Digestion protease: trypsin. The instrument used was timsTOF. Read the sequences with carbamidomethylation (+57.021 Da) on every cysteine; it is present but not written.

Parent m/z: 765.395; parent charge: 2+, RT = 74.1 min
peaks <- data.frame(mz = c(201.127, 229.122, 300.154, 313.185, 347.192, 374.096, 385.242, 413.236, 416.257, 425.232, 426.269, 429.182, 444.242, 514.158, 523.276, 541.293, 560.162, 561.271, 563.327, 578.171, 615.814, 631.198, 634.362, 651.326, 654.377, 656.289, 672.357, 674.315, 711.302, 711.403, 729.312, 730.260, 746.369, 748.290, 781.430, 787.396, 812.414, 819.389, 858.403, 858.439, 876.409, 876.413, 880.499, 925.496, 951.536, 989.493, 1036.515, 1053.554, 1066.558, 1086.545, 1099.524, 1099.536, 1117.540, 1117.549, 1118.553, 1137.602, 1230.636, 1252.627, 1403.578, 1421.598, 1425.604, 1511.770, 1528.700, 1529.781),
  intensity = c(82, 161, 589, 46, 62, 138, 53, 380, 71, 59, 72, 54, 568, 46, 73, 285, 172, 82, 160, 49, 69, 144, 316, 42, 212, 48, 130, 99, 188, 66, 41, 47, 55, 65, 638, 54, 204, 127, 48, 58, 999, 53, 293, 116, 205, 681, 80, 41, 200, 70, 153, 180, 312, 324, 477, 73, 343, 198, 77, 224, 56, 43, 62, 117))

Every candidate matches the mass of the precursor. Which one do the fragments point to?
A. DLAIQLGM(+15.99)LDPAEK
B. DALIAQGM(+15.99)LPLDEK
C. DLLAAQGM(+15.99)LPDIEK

A. Matched b and y ions per candidate: 17 for A, 6 for B and 3 for C.

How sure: 0.99
Assigned peaks: 201.127 a2 | 229.122 b2 | 300.154 b3 | 313.185 internal AIQ | 347.192 y3 | 385.242 a4 | 413.236 b4 | 426.269 internal LAIQ | 444.242 y4 | 541.293 b5 | 615.814 y11^2 | 654.377 b6 | 672.357 y6 | 711.403 b7 | 812.414 y8-64 | 819.389 y7 | 858.403 y8-18 | 858.439 b8 | 876.413 y8 | 925.496 y9-64 | 989.493 y9 | 1053.554 y10-64 | 1086.545 b10 | 1099.536 y10-18 | 1117.549 y10 | 1230.636 y11 | 1529.781 precursor
Probable co-eluting peptide: EM(+15.99)DADAVFAFQLR/2 at m/z 764.86, with 416.257 y3 | 563.327 y4 | 578.171 b5 | 634.362 y5 | 781.430 y6 | 880.499 y7 | 951.536 y8 | 1066.558 y9 | 1137.602 y10 | 1252.627 y11